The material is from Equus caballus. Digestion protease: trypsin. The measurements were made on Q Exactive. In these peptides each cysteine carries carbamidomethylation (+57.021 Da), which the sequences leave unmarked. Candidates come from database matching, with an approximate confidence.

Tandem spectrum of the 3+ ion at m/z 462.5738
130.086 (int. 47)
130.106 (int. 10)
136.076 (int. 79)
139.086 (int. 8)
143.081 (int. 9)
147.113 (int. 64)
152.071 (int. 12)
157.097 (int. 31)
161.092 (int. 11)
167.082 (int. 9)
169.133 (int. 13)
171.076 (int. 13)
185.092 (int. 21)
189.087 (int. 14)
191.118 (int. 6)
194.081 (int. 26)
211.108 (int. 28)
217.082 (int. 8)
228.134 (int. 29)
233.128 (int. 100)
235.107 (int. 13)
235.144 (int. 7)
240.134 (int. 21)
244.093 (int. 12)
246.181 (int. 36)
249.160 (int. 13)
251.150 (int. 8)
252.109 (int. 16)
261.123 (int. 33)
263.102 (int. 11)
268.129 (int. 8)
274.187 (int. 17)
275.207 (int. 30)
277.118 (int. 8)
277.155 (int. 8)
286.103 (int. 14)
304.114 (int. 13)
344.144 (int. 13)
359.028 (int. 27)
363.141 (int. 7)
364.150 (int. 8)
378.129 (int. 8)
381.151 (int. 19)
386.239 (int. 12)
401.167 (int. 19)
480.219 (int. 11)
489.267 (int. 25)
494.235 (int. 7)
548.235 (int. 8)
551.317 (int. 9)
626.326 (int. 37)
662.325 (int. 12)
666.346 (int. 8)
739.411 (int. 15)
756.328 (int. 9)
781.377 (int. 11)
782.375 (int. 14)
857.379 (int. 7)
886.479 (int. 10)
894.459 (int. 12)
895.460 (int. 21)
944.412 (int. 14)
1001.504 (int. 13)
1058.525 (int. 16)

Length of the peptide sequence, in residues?
It contains 12 residues.

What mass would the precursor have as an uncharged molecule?
M = (m/z − 1.00728) × 3 = 1384.700 Da.

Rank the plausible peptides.
VPSTDFLHNEVK
Certainty: confident, 99%
Runners-up: none

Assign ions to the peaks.
y1	147.11
y1-NH3	130.09
y5	626.33
y2	246.18
y4	489.27
int(PSTD)	401.17
int(HNE)	381.15
y6	739.41
int(STD-H2O)	286.10
a2	169.13
int(STD)	304.11
y8	1001.50
int(HNEV)	480.22
y7	886.48
int(PSTDF)	548.24
int(TDF)	364.15
int(HNE-H2O)	363.14
int(LHNE)	494.24

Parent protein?
SMB domain-containing protein (F6VTD3), residues 297 to 308.

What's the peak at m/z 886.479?
m/z 886.479 = y7; the last 7 residues (FLHNEVK), charge 1+.

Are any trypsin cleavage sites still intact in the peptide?
No missed sites.